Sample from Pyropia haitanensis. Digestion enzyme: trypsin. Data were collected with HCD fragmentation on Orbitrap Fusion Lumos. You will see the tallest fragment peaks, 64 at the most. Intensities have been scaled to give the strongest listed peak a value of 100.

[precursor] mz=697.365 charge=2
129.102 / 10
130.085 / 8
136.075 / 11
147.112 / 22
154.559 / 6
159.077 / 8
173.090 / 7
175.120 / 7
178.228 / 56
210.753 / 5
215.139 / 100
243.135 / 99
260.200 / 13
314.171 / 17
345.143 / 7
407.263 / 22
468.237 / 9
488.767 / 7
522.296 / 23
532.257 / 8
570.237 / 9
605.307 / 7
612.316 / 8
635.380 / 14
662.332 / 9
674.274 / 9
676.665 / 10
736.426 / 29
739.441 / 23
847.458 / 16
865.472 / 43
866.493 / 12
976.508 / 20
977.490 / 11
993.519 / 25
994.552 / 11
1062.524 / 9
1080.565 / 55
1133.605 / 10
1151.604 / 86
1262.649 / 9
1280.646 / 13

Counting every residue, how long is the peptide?
Residue count: 12.

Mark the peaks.
y1-18: 129.10
y1-17: 130.09
y1: 147.11
int(AS): 159.08
a2: 215.14
b2: 243.14
y2: 260.20
b3: 314.17
int(SQE): 345.14
y3: 407.26
y4: 522.30
y5: 635.38
y6: 736.43
y7-18: 847.46
y7: 865.47
y8-17: 976.51
y8: 993.52
y9: 1080.57
y10-18: 1133.61
y10: 1151.60
y11-18: 1262.65
y11: 1280.65

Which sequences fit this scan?
1) LEASQETLDFLK (0.99)

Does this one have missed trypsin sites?
None present.